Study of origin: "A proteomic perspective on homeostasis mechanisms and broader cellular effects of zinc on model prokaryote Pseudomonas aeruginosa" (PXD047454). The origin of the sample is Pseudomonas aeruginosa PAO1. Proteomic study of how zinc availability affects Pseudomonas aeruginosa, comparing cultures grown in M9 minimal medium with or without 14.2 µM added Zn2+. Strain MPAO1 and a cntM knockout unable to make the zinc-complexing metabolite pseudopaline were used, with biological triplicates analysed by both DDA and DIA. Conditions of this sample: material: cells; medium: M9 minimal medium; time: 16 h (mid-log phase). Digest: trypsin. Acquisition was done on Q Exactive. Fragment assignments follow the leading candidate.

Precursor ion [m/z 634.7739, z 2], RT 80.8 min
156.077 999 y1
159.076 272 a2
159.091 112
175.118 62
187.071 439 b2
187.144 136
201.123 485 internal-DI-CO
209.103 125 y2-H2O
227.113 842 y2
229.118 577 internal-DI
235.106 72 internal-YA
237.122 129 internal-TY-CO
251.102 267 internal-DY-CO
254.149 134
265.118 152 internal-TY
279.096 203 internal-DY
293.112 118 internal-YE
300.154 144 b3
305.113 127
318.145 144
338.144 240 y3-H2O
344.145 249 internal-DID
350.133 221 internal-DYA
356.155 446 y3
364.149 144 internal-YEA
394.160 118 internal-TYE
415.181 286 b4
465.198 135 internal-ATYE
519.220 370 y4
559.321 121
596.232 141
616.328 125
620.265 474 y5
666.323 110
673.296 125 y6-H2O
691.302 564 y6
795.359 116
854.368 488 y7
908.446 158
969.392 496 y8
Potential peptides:
* ADIDYATYEAH (confident, 99%)
Mods: none
Molecular formula: C56H77N13O21
Precursor mass error: -1.9 ppm
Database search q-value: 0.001
Organism: Pseudomonas aeruginosa